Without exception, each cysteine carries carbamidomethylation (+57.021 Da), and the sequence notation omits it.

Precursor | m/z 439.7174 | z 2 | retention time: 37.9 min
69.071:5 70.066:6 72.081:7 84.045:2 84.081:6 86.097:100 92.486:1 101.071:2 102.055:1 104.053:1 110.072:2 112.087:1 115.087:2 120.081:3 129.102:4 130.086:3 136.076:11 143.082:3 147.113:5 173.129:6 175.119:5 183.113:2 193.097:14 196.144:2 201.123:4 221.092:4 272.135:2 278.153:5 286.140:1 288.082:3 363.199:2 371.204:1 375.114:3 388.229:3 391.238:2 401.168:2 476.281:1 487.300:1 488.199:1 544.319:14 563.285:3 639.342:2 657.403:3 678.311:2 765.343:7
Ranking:
* ISDGDLMK, 99%
Mods: none
Precursor mass error: -1.4 ppm
Bond coverage: 6 of 7
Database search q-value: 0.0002
Source protein: Retinol dehydrogenase 3 (LOC127378845, A0A8C4HDH0)
Protein positions: 257-264
Organism: Dicentrarchus labrax
Neutral mass: 877.420 Da
Stretches of unproven order: G4-D5
Labelled peaks: 147.113 (y1); 278.153 (y2); 391.238 (y3); 563.285 (y5); 678.311 (y6); 765.343 (y7); 201.123 (b2); 488.199 (b5); 129.102 (y1-H2O); 130.086 (y1-NH3); 183.113 (b2-H2O); 173.129 (a2); 286.140 (GDL internal); 288.082 (DGD internal); 375.114 (SDGD internal); 401.168 (DGDL internal); 84.081 (K-NH3 immonium); 86.097 (L/I immonium); 104.053 (M immonium)
Likely co-fragmented peptide: GYIGVVNR [z=2] - 175.119 (y1); 221.092 (b2); 388.229 (y3); 487.300 (y4); 544.319 (y5); 657.403 (y6)

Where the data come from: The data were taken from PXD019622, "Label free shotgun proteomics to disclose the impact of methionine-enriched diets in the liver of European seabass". Sample origin: Dicentrarchus labrax. Recorded for this sample: material: liver; time: 85 days of feeding. Cleavage enzyme: trypsin. Instrument for these spectra: Q Exactive.